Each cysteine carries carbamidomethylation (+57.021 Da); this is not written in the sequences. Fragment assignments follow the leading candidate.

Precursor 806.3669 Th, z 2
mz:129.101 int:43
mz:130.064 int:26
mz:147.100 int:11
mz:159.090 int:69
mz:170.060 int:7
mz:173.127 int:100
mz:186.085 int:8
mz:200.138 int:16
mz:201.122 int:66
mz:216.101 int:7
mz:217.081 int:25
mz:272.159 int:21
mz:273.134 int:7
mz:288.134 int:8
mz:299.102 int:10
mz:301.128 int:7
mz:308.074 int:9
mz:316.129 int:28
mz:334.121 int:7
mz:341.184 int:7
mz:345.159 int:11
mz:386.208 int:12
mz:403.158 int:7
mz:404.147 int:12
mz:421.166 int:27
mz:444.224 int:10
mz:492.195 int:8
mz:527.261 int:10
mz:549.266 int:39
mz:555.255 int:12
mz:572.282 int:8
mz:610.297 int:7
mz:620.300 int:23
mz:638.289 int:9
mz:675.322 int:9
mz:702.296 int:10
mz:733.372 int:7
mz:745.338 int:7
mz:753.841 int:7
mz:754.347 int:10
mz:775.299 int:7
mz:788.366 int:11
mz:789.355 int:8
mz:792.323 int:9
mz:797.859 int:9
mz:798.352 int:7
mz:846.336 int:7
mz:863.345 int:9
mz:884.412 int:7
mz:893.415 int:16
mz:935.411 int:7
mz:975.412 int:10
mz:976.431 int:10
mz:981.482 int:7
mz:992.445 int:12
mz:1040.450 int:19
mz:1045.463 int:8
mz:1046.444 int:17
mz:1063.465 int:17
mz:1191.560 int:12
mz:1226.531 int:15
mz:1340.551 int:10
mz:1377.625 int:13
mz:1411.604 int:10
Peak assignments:
159.09 → imm W
173.13 → a2+
186.09 → internal AN
200.14 → internal AK
201.12 → b2+
217.08 → y2-H2O+
272.16 → b3+
273.13 → internal NW-CO
288.13 → internal WE-CO
301.13 → internal NW
308.07 → internal M(ox)C
316.13 → internal WE
334.12 → internal WM(ox)
345.16 → internal CLA
386.21 → b4+
403.16 → y3-H2O+
421.17 → y3+
444.22 → internal KWE
492.20 → internal M(ox)CLA
549.27 → y4+
555.26 → b5-NH3+
572.28 → b5+
620.30 → y5+
702.30 → b6-NH3+
745.34 → b12-NH3++
753.84 → b12++
754.35 → y12-NH3++
797.86 → p-NH3++
893.42 → y7+
975.41 → b8-NH3+
992.45 → b8+
1040.45 → y8+
1045.46 → b9-H2O+
1046.44 → b9-NH3+
1063.47 → b9+
1191.56 → b10+
1226.53 → y9+
1340.55 → y10+
1377.63 → b11+
1411.60 → y11+
Peptide: SLANWM(ox)CLAKWES, 99%
Modifications: oxidation on M6
Formula: C71H106N18O21S2
Theoretical neutral mass: 1610.7221 Da
Cleavages seen: 10 of 12
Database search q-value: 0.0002
Protein: Lysozyme C (LYZ, P61626)
Organism: Homo sapiens

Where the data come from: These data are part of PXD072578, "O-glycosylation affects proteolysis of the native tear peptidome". Species of origin: Homo sapiens. Sample details: material: tear fluid; extract: endogenous peptides (10 kDa filtrate). Digestion enzyme: none used. Fragmentation was carried out by HCD, with Orbitrap Eclipse as the instrument.